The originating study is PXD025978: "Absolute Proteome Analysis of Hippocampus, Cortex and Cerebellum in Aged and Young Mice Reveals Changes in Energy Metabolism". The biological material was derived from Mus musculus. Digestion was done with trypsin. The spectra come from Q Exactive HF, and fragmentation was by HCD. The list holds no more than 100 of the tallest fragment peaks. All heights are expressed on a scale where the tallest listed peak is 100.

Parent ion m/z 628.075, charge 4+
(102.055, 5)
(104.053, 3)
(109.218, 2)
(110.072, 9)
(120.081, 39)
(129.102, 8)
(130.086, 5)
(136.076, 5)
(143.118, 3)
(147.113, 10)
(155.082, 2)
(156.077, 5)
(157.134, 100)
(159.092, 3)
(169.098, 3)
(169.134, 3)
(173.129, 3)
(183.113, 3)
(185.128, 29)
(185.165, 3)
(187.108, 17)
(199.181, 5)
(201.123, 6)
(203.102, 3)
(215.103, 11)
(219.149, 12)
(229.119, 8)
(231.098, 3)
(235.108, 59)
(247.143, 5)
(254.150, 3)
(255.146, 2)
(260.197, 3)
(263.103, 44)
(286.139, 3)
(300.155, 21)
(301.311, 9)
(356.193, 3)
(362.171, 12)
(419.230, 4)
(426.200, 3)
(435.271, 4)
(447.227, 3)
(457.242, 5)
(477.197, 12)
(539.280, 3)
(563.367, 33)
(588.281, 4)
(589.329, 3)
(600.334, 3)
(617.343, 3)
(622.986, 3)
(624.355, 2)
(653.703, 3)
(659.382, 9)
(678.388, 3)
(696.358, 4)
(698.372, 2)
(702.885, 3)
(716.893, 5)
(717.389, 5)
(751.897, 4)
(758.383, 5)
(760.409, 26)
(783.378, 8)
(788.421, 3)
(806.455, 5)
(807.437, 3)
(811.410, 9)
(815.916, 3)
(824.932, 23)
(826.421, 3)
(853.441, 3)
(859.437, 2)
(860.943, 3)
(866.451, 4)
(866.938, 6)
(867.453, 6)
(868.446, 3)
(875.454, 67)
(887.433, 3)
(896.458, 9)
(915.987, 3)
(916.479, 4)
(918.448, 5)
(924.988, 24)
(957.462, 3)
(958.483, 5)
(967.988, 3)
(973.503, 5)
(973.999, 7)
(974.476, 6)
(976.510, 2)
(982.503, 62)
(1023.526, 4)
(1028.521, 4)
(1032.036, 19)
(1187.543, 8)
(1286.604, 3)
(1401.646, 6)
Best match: AIDFVDVTESNARWVQDFRLK - 99%
Chemical formula: C113H173N31O34 | Explained intensity: 77% | Bond coverage: 15 of 20 | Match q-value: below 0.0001 | Precursor neutral mass: 2508.271 Da | Order taken from the database: A1-I2, N11-A12, R13-V15, F18-R19
Matched peaks:
m/z 102.06: E immonium
m/z 120.08: F immonium
m/z 129.10: y1-H2O
m/z 130.09: y1-NH3
m/z 147.11: y1
m/z 157.13: a2
m/z 159.09: W immonium
m/z 173.13: int. VT-CO
m/z 183.11: int. VT-H2O
m/z 185.13: b2
m/z 187.11: int. VD-CO
m/z 201.12: int. VT
m/z 203.10: int. TE-CO
m/z 215.10: int. VD
m/z 219.15: int. FV-CO
m/z 229.12: int. ID
m/z 231.10: int. TE
m/z 235.11: int. DF-CO
m/z 247.14: int. FV
m/z 260.20: y2
m/z 263.10: int. DF
m/z 300.16: b3
m/z 362.17: int. DFV
m/z 419.23: a4
m/z 447.23: b4
m/z 477.20: int. DFVD
m/z 563.37: y4
m/z 624.36: y9^2
m/z 678.39: y5
m/z 716.89: y11^2
m/z 717.39: y11^2 13C
m/z 751.90: y12-NH3^2
m/z 760.41: y12^2
m/z 806.46: y6
m/z 824.93: y13^2
m/z 866.45: y14-H2O^2
m/z 866.94: y14-NH3^2
m/z 875.45: y14^2
m/z 915.99: y15-H2O^2
m/z 916.48: y15-NH3^2
m/z 924.99: y15^2
m/z 973.50: y16-H2O^2
m/z 974.00: y16-H2O^2 13C
m/z 982.50: y16^2
m/z 1023.53: y17-NH3^2
m/z 1032.04: y17^2